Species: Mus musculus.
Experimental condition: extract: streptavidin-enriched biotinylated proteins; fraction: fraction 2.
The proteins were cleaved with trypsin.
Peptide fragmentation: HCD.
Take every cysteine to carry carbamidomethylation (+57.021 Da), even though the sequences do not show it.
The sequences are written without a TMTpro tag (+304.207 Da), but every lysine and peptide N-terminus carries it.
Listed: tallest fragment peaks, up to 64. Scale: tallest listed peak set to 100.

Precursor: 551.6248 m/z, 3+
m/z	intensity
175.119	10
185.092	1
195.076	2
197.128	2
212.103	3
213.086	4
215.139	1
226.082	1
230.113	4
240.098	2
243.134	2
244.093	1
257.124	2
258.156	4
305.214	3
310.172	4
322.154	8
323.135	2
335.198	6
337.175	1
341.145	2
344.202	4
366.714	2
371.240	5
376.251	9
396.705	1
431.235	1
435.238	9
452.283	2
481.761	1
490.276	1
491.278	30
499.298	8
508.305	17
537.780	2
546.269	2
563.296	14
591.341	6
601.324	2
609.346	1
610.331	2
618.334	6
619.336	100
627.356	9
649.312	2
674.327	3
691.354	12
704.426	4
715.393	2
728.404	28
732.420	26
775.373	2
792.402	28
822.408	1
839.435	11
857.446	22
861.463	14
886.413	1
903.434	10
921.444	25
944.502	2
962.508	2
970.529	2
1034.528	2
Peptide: ADQIETQQLM(+15.99)R [near certain, 99%]
Modified residues: oxidation on M10 | Theoretical neutral mass: 1651.8524 Da | Precursor error: +0.1 ppm | Matched intensity: 83% | Measured neutral mass: 1651.853 Da | Residues whose order the peaks leave open: none
Labelled peaks: 175.12 (y1), 212.10 (TQ-H2O internal), 215.14 (IE-CO internal), 230.11 (TQ internal), 243.13 (IE internal), 244.09 (DQ internal), 257.12 (QQ internal), 258.16 (y2-CH4SO), 305.21 (cleaved tag), 322.15 (y2), 371.24 (y3-CH4SO), 376.25 (b1), 396.71 (y6^2+), 435.24 (y3), 491.28 (b2), 499.30 (y4-CH4SO), 546.27 (y4-NH3), 563.30 (y4), 591.34 (a3), 601.32 (b3-H2O), 619.34 (b3), 627.36 (y5-CH4SO), 674.33 (y5-NH3), 691.35 (y5), 704.43 (a4), 715.39 (b4-NH3), 728.40 (y6-CH4SO), 732.42 (b4), 775.37 (y6-NH3), 792.40 (y6), 857.45 (y7-CH4SO), 861.46 (b5), 903.43 (y7-H2O), 921.44 (y7), 944.50 (b6-H2O), 962.51 (b6), 970.53 (y8-CH4SO), 1034.53 (y8)